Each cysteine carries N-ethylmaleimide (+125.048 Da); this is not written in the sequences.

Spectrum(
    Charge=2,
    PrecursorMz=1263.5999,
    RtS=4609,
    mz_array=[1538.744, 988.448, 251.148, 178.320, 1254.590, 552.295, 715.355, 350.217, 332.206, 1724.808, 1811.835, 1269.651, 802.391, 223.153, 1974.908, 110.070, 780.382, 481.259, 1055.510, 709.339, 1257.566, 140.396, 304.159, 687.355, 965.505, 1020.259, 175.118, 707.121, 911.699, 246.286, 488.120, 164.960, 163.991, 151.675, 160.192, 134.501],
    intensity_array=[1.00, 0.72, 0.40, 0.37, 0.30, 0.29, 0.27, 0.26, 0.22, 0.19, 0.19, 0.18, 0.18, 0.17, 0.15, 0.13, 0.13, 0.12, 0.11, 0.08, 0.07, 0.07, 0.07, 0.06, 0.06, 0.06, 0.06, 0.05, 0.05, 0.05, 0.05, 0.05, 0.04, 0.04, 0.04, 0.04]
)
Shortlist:
- HLVMAYSGEPGDTIQFAEYIER (very strong)
Chemical formula: C113H168N28O36S
Monoisotopic mass: 2525.1897 Da
Matched intensity: 83%
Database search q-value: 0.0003
Observed mass: 2525.185 Da
Residues the ladder does not order: H1-L2, G8-E9, P10-D12, T13-I14, Q15-F16, E18-I20
Peak labels: 110.07 -> immonium H, 175.12 -> y1, 223.15 -> a2, 251.15 -> b2, 304.16 -> y2, 332.21 -> b3-H2O, 350.22 -> b3, 481.26 -> b4, 552.30 -> b5, 709.34 -> y5, 715.36 -> b6, 780.38 -> y6, 802.39 -> b7, 988.45 -> b9, 1055.51 -> y8, 1254.59 -> precursor-H2O++, 1257.57 -> b12, 1269.65 -> y10, 1538.74 -> y13, 1724.81 -> y15, 1811.84 -> y16, 1974.91 -> y17

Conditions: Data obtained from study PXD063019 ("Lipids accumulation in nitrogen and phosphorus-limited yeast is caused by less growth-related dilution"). The study covers Yarrowia lipolytica and Rhodotorula toruloides. Sample details: strain: IFO0880; material: cells; method: label-free data-dependent acquisition, Orbitrap Fusion Lumos. Enzyme: trypsin. The fragmentation method was HCD.